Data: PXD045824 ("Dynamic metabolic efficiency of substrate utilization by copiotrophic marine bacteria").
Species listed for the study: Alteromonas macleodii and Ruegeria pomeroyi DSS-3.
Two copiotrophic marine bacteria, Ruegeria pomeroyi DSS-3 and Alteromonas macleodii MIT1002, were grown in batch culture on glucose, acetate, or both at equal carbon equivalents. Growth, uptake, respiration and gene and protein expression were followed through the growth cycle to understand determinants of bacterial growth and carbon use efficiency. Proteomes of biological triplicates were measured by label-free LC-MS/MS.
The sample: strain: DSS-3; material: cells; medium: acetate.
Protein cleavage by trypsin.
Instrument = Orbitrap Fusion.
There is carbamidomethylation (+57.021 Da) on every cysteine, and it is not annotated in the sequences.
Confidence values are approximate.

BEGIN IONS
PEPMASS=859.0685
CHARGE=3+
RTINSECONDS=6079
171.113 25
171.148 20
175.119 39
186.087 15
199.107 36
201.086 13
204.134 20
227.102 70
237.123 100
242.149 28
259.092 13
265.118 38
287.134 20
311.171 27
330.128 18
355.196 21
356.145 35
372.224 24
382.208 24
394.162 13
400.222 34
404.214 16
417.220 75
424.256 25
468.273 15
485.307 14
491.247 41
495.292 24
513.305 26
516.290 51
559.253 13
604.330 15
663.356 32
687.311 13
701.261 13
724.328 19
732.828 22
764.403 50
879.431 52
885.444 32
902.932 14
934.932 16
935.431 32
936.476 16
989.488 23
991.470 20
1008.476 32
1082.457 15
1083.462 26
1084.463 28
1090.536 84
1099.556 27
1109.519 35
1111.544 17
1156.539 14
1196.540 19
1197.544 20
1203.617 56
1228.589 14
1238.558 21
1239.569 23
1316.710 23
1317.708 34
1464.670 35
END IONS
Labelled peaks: 175.119 = y1, 417.220 = y4, 516.290 = y5, 663.356 = y6, 764.403 = y7, 879.431 = y8, 1008.476 = y9, 1109.519 = y10, 1238.558 = y11, 1464.670 = y13, 732.828 = y13++, 885.444 = b9, 1111.544 = b11, 171.148 = a2, 356.145 = internal EPE, 701.261 = internal PEETED, 1239.569 = y11 iso1
Possible identities:
- VVGAAEMNLPEPEETEDTFVGNAR (high)
Theoretical neutral mass: 2574.1908 Da
Error: -2.8 ppm
Cleavages seen: 11 of 23
Neutral mass: 2574.184 Da
Stretches of unproven order: V1-L9, P10-E11, P12-E13, G21-A23
Apparently also in the isolation window: ASAGLLITEGAQISAEGK (2+, m/z 858.46): 204.134 = y2, 287.134 = b4, 400.222 = b5, 404.214 = y4, 491.247 = y5, 513.305 = b6, 604.330 = y6, 989.488 = y10, 1090.536 = y11, 1203.617 = y12, 1316.710 = y13